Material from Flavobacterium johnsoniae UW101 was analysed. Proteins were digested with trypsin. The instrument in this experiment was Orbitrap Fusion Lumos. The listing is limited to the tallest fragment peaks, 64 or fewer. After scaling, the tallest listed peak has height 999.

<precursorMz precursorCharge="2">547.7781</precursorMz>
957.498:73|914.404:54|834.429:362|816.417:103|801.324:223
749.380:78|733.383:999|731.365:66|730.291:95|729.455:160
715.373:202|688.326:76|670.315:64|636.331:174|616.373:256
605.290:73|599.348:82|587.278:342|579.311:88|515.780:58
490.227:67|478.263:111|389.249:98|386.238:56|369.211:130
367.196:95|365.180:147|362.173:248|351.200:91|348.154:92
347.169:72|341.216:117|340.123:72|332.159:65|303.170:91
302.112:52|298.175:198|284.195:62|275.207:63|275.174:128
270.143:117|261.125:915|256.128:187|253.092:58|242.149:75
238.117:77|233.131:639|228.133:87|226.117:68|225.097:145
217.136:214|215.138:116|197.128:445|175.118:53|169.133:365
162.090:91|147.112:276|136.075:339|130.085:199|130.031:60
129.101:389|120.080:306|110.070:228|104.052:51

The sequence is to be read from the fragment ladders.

Precursor neutral mass is 1093.542 Da (m/z 547.7781, charge state 2+).

y-ion ladder, read starting at the C-terminus, from H2O plus a proton (19.018):
y1 147.112: +128.094 = K
y 365.180: +218.068 = possibly A + M(+15.99), or M + S
y 478.263: +113.083 = L/I
y 579.311: +101.048 = T
y 636.331: +57.020 = G
y 733.383: +97.052 = P
y 834.429: +101.046 = T
From the last y ion to the whole peptide (MH+): 260.12 = possibly L/I + M(+15.99), or P + Y

b series, read from the N-terminus, beginning at a proton (1.007):
b2 261.125: +260.118 = possibly L/I + M(+15.99), or P + Y
b3 362.173: +101.048 = T

These singly charged ions give only part of the sequence: {260.118}TPGTL{218.068}K. Read L as L or I.

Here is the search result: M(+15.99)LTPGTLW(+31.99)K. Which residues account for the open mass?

The gap of 260.118 is M(+15.99)L, calculated 260.119.
The gap of 218.068 is W(+31.99), calculated 218.069.
Peptide mass: 1093.548 Da (calculated).

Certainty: 0.90
Fragment ions: 104.052 is Imm-M | 129.101 is y1-H2O | 130.085 is y1-NH3 | 147.112 is y1 | 197.128 is b2-CH4SO | 215.138 is internal-LT | 233.131 is a2 | 238.117 is internal-TPG-H2O | 256.128 is internal-TPG | 261.125 is b2 | 298.175 is b3-CH4SO | 332.159 is internal-LW(+31.99) | 347.169 is y2-H2O | 348.154 is y2-NH3 | 362.173 is b3 | 365.180 is y2 | 367.196 is y6(2+) | 369.211 is internal-LTPG | 478.263 is y3 | 490.227 is internal-GTLW(+31.99) | 515.780 is p-CH4SO(2+) | 579.311 is y4 | 587.278 is internal-PGTLW(+31.99) | 636.331 is y5 | 715.373 is y6-H2O | 733.383 is y6 | 816.417 is y7-H2O | 834.429 is y7